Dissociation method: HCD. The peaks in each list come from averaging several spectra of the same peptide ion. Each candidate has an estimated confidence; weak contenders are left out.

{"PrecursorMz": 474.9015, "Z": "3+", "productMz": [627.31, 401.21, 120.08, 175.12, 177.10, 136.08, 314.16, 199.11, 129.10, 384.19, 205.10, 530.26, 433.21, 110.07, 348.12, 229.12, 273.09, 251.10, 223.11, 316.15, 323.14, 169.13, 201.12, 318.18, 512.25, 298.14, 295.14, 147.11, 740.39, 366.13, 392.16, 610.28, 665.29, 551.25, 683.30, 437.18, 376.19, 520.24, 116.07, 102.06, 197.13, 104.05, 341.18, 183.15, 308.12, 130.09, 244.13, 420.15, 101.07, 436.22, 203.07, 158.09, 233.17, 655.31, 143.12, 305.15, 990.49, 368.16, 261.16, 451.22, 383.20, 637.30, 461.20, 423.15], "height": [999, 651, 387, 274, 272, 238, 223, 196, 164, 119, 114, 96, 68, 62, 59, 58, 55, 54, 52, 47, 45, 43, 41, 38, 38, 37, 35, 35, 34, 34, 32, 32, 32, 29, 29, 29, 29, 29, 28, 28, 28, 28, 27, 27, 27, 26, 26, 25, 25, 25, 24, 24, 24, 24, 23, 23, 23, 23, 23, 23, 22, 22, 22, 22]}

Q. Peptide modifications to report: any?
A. No reportable modification.

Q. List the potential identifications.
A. GFLDSYIPEPER (very strong)

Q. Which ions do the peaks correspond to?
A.
175.12 → y1 +R
401.21 → y3 +PE
530.26 → y4 +E
627.31 → y5 +P
314.16 → y5++
740.39 → y6 +I
990.49 → y8 +SY
205.10 → b2 +GF
318.18 → b3 +L
433.21 → b4 +D
520.24 → b5 +S
683.30 → b6 +Y
158.09 → y1-NH3
383.20 → y3-H2O
384.19 → y3-NH3
512.25 → y4-H2O
610.28 → y5-NH3
305.15 → y5-H2O++
665.29 → b6-H2O
177.10 → a2
655.31 → a6
201.12 → internal-LD-CO
203.07 → internal-DS
223.11 → internal-SY-CO
229.12 → internal-LD
233.17 → internal-FL-CO
251.10 → internal-SY
261.16 → internal-FL
298.14 → internal-LDS-H2O
316.15 → internal-LDS
348.12 → internal-DSY-H2O
366.13 → internal-DSY
376.19 → internal-FLD
102.06 → imm. E
120.08 → imm. F
136.08 → imm. Y

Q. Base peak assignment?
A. m/z 627.31 is y5: the last 5 residues (PEPER), charge 1+.

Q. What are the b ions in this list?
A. b2, b3, b4, b5 and b6.

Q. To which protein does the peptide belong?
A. Elongation factor Tu 2 (tufB, P0CE48), residues 194 to 205; number of other genes with the same peptide: 1.

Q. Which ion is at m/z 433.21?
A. m/z 433.21 corresponds to b4, i.e. the first 4 residues (GFLD), charge 1+.